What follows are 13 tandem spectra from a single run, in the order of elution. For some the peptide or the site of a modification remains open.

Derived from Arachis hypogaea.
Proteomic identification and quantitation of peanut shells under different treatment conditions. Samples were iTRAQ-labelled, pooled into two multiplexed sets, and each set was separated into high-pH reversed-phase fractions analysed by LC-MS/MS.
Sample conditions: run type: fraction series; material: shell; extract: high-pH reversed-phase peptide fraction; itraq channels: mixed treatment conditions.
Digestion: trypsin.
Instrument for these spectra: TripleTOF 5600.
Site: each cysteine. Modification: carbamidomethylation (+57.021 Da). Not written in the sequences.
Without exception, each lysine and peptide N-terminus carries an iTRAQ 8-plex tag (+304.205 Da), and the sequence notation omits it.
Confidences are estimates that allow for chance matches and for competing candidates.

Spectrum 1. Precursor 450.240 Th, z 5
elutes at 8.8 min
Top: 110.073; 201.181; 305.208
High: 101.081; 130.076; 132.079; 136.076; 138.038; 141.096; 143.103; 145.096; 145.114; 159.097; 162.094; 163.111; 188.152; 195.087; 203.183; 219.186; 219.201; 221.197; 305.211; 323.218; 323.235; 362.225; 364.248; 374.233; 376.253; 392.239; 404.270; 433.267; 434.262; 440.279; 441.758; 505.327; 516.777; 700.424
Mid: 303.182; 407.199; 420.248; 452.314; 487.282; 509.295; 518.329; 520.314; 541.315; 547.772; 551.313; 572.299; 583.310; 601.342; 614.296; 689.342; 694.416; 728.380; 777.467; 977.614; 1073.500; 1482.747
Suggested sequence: no reliable match
Precursor neutral mass: 2246.164 Da

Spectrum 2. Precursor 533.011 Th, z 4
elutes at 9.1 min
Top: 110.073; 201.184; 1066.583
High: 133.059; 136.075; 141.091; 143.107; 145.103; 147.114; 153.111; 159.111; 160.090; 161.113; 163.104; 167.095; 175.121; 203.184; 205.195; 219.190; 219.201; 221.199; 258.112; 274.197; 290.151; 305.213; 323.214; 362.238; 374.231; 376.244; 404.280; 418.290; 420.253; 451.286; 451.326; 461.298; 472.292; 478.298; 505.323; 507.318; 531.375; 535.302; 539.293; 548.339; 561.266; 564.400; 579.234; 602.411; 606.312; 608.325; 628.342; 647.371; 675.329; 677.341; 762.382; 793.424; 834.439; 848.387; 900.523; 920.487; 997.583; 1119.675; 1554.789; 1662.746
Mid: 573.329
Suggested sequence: not identified
Precursor neutral mass: 2128.015 Da

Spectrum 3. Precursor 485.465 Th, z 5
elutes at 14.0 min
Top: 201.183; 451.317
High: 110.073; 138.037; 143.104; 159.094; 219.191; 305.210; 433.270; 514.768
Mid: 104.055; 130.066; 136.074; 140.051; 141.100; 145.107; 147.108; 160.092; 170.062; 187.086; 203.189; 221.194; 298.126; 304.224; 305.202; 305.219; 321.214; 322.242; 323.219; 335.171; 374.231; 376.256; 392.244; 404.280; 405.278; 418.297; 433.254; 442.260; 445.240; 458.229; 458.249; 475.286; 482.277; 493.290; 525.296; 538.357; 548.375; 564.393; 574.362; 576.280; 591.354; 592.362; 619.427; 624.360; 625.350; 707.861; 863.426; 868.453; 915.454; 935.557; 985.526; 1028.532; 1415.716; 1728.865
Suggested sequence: QWQDPNRGQVTGGMIK
Match probability: 70%
Precursor neutral mass: 2422.289 Da
Peaks accounted for: 104.055 (immonium M), 159.094 (immonium W), 305.210 (cleaved tag), 405.278 (a1), 433.270 (b1), 451.317 (y1), 591.354 (a2), 707.861 (b9++), 1728.865 (b13)

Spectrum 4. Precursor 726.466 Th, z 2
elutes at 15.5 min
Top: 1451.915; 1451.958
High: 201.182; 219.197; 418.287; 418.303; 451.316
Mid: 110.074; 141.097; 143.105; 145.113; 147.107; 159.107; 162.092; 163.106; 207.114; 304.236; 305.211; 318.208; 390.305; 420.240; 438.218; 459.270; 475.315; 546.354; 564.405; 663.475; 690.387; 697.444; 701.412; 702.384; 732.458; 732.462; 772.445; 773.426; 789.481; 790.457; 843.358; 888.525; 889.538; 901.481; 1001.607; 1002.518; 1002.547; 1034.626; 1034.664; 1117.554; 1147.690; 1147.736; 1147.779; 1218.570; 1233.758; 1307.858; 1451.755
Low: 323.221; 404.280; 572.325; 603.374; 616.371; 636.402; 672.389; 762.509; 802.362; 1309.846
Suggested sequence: IGAGSVVIK
Match probability: 45%
Close rivals: IGAGSVVLK 45%
Precursor neutral mass: 1450.917 Da
Peaks accounted for (top candidate): 390.305 (a1), 418.303 (b1), 451.316 (y1), 475.315 (b2), 546.354 (b3), 564.405 (y2), 603.374 (b4), 663.475 (y3), 672.389 (b5-H2O), 789.481 (b6), 1034.664 (y8)

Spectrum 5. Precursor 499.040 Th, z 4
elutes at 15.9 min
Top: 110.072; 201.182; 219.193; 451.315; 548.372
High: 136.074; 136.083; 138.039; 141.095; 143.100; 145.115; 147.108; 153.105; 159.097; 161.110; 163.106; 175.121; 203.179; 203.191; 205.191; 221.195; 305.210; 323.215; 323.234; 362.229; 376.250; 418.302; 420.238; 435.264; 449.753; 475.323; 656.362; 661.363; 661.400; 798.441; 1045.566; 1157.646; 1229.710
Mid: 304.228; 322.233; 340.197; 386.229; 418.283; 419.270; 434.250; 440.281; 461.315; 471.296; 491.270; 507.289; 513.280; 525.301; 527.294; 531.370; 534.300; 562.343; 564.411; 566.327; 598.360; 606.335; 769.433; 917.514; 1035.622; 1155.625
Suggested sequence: unknown
Precursor neutral mass: 1992.131 Da

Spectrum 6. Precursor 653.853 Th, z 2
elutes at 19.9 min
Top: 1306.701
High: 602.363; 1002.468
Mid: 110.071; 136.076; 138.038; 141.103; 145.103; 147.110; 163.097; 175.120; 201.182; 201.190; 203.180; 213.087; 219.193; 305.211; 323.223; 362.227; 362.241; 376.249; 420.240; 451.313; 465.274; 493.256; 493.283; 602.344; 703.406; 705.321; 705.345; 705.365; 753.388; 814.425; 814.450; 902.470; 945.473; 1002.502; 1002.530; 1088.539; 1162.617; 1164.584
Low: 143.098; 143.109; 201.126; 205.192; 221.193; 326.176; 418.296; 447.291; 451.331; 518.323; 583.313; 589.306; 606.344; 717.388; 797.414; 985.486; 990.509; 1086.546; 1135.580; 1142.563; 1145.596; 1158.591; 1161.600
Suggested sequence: GMPDLNSLR
Match probability: 70%
Precursor neutral mass: 1305.691 Da
Peaks accounted for: 175.120 (y1), 305.211 (cleaved tag), 362.227 (b1), 465.274 (a2), 493.283 (b2), 602.363 (y5), 705.345 (b4), 717.388 (y6), 797.414 (y7-NH3), 814.450 (y7), 945.473 (y8), 1002.502 (b7-NH3), 1306.701 (precursor)

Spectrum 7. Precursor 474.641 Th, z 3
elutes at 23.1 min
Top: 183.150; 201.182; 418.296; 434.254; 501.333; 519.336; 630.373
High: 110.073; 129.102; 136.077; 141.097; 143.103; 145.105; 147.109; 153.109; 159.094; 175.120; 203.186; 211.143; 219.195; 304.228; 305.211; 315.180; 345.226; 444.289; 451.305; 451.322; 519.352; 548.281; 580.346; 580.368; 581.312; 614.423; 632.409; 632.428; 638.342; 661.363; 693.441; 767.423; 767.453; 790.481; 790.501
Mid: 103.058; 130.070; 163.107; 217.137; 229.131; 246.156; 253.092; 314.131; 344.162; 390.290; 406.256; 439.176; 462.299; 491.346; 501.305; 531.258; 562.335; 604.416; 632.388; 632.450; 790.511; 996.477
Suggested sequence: LTLPLEK
Match probability: 90%
Molecular formula: C52[13C]14H116N14[15N]2O17
Calculated mass: 1420.9115 Da
Precursor neutral mass: 1420.901 Da
Residues whose order the peaks leave open: none
Peaks accounted for: 418.296 (b1), 451.322 (y1), 491.346 (a2), 501.333 (b2-H2O), 519.352 (b2), 580.368 (y2), 614.423 (b3-H2O), 632.428 (b3), 693.441 (y3), 790.501 (y4)

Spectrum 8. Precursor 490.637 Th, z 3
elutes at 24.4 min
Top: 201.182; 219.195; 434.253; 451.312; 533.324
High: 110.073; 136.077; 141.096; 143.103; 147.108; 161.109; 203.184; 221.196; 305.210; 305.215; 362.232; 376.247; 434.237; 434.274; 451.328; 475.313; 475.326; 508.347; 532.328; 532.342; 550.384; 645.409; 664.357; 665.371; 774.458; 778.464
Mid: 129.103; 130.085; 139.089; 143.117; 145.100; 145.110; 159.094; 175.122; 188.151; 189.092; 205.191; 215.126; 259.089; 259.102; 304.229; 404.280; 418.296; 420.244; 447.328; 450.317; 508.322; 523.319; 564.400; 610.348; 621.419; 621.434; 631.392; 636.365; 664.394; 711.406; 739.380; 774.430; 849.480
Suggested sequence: unknown
Precursor neutral mass: 1468.889 Da

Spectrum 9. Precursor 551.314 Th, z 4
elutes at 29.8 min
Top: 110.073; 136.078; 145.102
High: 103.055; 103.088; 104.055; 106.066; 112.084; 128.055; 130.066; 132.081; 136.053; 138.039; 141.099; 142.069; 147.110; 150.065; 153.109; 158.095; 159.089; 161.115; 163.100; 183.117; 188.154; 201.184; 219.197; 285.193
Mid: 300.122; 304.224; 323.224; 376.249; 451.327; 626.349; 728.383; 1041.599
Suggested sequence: not identified
Precursor neutral mass: 2201.227 Da

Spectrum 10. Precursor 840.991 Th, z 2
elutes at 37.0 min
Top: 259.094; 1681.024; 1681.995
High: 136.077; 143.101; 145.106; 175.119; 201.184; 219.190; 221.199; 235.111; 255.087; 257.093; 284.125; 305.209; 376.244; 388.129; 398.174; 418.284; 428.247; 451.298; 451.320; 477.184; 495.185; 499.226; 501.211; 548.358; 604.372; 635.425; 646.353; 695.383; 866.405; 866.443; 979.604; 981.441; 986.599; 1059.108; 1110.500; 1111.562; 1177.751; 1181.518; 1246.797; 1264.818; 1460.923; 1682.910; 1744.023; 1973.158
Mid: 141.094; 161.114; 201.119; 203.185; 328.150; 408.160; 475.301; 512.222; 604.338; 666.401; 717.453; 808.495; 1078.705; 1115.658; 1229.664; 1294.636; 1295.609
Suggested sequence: unassigned
Precursor neutral mass: 1679.967 Da

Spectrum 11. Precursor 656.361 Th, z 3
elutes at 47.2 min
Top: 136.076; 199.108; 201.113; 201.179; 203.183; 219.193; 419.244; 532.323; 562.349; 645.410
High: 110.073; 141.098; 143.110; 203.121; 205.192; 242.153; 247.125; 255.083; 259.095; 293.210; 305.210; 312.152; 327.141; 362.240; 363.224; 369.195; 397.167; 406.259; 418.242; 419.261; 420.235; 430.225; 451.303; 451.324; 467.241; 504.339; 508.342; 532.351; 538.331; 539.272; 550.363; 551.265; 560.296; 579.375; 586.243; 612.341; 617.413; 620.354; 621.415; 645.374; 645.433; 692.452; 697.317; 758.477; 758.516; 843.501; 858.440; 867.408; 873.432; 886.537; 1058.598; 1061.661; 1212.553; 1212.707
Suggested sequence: unknown
Precursor neutral mass: 1966.061 Da

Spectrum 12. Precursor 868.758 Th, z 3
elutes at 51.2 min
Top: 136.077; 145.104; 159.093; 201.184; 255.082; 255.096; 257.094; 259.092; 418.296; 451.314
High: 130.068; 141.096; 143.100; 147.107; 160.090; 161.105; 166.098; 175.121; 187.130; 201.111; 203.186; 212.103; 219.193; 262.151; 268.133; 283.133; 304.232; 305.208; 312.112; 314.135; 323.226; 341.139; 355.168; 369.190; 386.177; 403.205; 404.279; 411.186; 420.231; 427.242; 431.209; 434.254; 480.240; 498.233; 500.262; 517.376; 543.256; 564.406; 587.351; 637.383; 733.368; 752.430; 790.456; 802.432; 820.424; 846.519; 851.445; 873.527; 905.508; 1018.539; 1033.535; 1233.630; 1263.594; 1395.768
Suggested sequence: no reliable match
Precursor neutral mass: 2603.252 Da

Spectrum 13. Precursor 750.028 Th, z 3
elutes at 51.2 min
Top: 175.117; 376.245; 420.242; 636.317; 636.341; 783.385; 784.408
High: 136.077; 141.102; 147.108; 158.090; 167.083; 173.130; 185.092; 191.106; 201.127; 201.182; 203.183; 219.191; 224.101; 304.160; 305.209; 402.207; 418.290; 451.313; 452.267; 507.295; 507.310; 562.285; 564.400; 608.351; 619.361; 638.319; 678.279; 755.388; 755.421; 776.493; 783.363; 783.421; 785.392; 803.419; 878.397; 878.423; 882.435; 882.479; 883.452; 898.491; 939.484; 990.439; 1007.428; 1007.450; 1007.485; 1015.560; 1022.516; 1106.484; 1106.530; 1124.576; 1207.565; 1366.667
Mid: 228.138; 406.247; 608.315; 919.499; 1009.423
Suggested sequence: AMEFVGTTVESLNMEER with an M+1 precursor
Match probability: 90%
Molecular formula: C88[13C]7H155N24[15N]O33S2
Calculated mass: 2246.0866 Da
Precursor neutral mass: 2247.062 Da (M+1 peak)
Residues whose order the peaks leave open: F4-V5, S11-L12, N13-E15
Peaks accounted for: 158.090 (y1-NH3), 175.117 (y1), 304.160 (y2), 376.245 (b1), 507.295 (b2), 636.341 (b3), 678.279 (y5), 878.397 (y7), 882.479 (b5), 939.484 (b6), 990.439 (y8-NH3), 1007.450 (y8), 1022.516 (b7-H2O), 1106.530 (y9), 1207.565 (y10)